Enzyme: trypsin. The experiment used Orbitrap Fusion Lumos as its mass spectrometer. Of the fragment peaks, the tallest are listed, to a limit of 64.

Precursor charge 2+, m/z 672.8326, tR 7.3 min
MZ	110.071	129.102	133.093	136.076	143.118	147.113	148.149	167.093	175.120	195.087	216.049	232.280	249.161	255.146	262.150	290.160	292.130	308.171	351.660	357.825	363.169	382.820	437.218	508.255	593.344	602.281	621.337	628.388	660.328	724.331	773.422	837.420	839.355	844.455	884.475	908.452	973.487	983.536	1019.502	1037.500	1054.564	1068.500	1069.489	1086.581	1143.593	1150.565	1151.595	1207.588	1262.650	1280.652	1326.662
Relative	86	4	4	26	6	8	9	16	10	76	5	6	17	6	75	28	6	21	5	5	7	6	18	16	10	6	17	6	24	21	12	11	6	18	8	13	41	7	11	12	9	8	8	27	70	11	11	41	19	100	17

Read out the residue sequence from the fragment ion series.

In neutral form, the 2+ precursor at m/z 672.8326 has a mass of 1343.651 Da.

Start at 19.018 (water plus a proton) and follow the y series from the C-terminus:
y1 175.120: +156.102 = R
y2 262.150: +87.030 = S
y? 724.331: +462.181 = a gap, not read here
y? 837.420: +113.089 = L/I
y? 908.452: +71.032 = A
y? 1037.500: +129.048 = E
y? 1150.565: +113.065 = L/I
y? 1207.588: +57.023 = G
How far from the last y ion to MH+? 137.07 = H

b fragments, read from the N-terminus, starting with one proton (1.007):
b2 195.087: +194.080 = a mass that would fit G + H
b3 308.171: +113.084 = L/I
b4 437.218: +129.047 = E
b5 508.255: +71.037 = A
b6 621.337: +113.082 = L/I

Sequence with mass gaps: HGLEAL[462.181]SR. Any L could be I.

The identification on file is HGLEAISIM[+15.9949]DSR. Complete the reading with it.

SIM[+15.9949]D weighs 462.178, for the gap of 462.181.
Total: 1343.650 Da calculated, 1343.651 Da from the precursor.

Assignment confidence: very high
Identified fragments: H immonium = 110.071, a(2) = 167.093, y(1) = 175.120, b(2) = 195.087, y(2) = 262.150, b(3)-H2O = 290.160, b(3) = 308.171, b(4) = 437.218, b(5) = 508.255, a(6) = 593.344, b(6) = 621.337, y(6)-CH4SO = 660.328, y(6) = 724.331, y(7)-CH4SO = 773.422, y(7) = 837.420, y(8)-CH4SO = 844.455, y(8) = 908.452, y(9)-H2O = 1019.502, y(9) = 1037.500, y(10)-CH4SO = 1086.581, y(10) = 1150.565, y(11) = 1207.588